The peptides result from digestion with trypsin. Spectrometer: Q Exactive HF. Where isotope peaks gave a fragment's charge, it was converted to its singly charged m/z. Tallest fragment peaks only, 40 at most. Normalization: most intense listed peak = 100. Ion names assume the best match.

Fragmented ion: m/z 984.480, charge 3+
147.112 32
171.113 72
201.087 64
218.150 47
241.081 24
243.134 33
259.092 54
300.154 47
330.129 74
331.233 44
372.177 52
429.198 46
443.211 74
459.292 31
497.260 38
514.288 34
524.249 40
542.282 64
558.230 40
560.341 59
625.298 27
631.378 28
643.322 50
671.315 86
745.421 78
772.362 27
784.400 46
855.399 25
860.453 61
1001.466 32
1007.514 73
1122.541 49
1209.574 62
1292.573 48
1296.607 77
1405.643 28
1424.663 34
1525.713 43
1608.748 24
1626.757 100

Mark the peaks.
y1 +K = 147.112 | y2 +A = 218.150 | y3 +I = 331.233 | y4 +Q = 459.292 | y5 +T = 560.341 | y6 +A = 631.378 | y7 +N = 745.421 | y8 +D = 860.453 | y9 +F = 1007.514 | y10 +D = 1122.541 | y11 +S = 1209.574 | y12 +S = 1296.607 | y14 +GA = 1424.663 | y15 +T = 1525.713 | y16 +T = 1626.757 | b2 +VA = 171.113 | b3 +E = 300.154 | b4 +E = 429.198 | b5 +L = 542.282 | y16-18 = 1608.748 | a5 = 514.288 | internal AE = 201.087 | internal EE-18 = 241.081 | internal EL = 243.134 | internal EE = 259.092 | internal AEE = 330.129 | internal EEL = 372.177 | internal AEEL = 443.211

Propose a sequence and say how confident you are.
VAEELIFGTDHITTGASSDFDNATQIAK
How sure: near certain

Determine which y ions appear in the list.
y1, y2, y3, y4, y5, y6, y7, y8, y9, y10, y11, y12, y14, y15 and y16.

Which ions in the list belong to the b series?
b2, b3, b4 and b5.

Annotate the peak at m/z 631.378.
At m/z 631.378: y6, corresponding to the last 6 residues (ATQIAK), charge 1+.